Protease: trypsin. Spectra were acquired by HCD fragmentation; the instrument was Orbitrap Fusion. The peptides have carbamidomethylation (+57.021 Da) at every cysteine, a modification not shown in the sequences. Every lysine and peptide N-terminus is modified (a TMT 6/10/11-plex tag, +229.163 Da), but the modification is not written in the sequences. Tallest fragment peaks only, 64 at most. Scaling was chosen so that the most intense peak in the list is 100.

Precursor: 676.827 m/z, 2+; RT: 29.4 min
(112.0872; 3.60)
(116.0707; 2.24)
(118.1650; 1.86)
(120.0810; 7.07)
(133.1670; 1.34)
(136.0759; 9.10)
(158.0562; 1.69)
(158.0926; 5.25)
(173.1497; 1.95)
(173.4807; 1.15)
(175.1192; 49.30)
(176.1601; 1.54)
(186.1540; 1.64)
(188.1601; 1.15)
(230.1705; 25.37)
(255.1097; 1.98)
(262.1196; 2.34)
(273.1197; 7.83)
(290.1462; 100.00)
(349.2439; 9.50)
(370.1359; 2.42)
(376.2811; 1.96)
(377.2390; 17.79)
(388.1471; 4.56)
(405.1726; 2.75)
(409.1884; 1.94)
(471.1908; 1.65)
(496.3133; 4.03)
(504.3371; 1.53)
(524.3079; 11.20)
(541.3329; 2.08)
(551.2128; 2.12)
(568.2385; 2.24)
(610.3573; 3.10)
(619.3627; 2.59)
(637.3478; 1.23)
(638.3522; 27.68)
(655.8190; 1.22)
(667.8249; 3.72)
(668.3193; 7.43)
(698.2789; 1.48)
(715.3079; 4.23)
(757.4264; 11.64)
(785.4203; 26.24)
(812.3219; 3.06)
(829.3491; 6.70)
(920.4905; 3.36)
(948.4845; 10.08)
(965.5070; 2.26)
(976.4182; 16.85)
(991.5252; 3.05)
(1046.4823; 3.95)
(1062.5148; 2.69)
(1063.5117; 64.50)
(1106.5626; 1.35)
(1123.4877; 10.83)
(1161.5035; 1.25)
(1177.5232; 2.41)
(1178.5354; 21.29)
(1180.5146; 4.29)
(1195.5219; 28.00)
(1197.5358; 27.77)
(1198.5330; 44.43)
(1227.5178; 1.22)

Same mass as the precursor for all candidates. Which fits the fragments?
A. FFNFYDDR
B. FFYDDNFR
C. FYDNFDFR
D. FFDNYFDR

Best fit: A
For the b and y ions, the match counts are 14 for A, 6 for B, 4 for C and 8 for D.

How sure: almost certain
Identified fragments:
Imm-R-NH3 112.0872
Imm-F 120.0810
Imm-Y 136.0759
y1-NH3 158.0926
y1 175.1192
whole tag 230.1705
int FN 262.1196
y2-NH3 273.1197
y2 290.1462
a1 349.2439
b1 377.2390
y3-NH3 388.1471
y3 405.1726
int FNF 409.1884
a2 496.3133
b2 524.3079
y4-NH3 551.2128
y4 568.2385
a3 610.3573
b3 638.3522
prec-H2O++ 667.8249
prec-NH3++ 668.3193
y5-NH3 698.2789
y5 715.3079
a4 757.4264
b4 785.4203
y6-NH3 812.3219
y6 829.3491
a5 920.4905
b5 948.4845
y7 976.4182
b6-NH3 1046.4823
b6 1063.5117
b7-NH3 1161.5035
b7 1178.5354